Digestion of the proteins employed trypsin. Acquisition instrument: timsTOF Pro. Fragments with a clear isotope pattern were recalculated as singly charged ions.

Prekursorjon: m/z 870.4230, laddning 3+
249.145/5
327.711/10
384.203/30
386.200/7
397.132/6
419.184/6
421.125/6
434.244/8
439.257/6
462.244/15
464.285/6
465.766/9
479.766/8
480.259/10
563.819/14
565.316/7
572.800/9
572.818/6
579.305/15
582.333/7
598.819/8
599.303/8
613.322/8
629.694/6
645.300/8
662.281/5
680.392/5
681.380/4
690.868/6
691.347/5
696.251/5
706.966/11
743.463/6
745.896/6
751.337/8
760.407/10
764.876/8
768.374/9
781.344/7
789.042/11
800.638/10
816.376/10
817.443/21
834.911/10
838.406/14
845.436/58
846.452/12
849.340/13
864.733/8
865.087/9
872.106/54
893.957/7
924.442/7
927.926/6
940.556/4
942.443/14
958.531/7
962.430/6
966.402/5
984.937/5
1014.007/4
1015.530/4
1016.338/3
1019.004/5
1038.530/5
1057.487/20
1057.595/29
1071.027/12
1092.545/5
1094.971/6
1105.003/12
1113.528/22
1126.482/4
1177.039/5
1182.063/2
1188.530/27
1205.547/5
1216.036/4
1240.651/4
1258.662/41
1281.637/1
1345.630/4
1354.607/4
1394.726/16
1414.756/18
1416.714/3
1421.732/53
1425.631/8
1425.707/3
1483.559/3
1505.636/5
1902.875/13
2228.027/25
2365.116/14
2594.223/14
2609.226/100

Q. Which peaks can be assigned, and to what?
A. b3 384.203, int(HPNI) 462.244, y4 464.285, b8++ 479.766, b10-H2O++ 563.819, b10++ 572.818, y5 579.305, b6-NH3 691.347, b13-NH3++ 768.374, a7 817.443, b7 845.436, precursor-NH3+++ 864.733, y8-H2O 924.442, y8 942.443, b8 958.531, y9 1057.487, b9 1057.595, y19-NH3++ 1105.003, y19++ 1113.528, y20++ 1182.063, y10 1188.530, b11-H2O 1240.651, b11 1258.662, b12 1421.732

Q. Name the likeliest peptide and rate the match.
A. VFHPNIHIVSNYMDFSEDGFLK (confidence 99%)

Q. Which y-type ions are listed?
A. y4, y5, y8, y9, y10, y19 and y20.

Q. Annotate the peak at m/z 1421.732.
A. The ion observed at m/z 1421.732 is b12. It represents the first 12 residues (VFHPNIHIVSNY), charge 1+.

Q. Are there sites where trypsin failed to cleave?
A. None.

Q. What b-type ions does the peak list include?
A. b3, b7, b8, b9, b10, b11 and b12.